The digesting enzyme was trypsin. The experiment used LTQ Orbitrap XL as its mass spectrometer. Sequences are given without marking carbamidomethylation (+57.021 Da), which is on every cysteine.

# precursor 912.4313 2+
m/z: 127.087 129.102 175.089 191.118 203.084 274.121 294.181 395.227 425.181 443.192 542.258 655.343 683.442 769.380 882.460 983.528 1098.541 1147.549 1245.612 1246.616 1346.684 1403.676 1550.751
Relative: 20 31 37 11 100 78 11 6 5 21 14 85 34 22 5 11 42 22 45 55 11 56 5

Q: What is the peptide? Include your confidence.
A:
1) AMAFGTFDTLNPYTFK (good, 90%)

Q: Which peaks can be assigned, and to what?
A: y1-H2O at 129.102; a2 at 175.089; b2 at 203.084; b3 at 274.121; y2 at 294.181; y3 at 395.227; y5 at 655.343; y6 at 769.380; y7 at 882.460; y8 at 983.528; y9 at 1098.541; y10 at 1245.612; y10 iso1 at 1246.616; y12 at 1403.676; y13 at 1550.751

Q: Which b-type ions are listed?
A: b2 and b3.

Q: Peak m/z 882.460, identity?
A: The ion y7 accounts for m/z 882.460: the last 7 residues (LNPYTFK), charge 1+.

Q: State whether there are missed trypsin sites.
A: Missed sites: 0.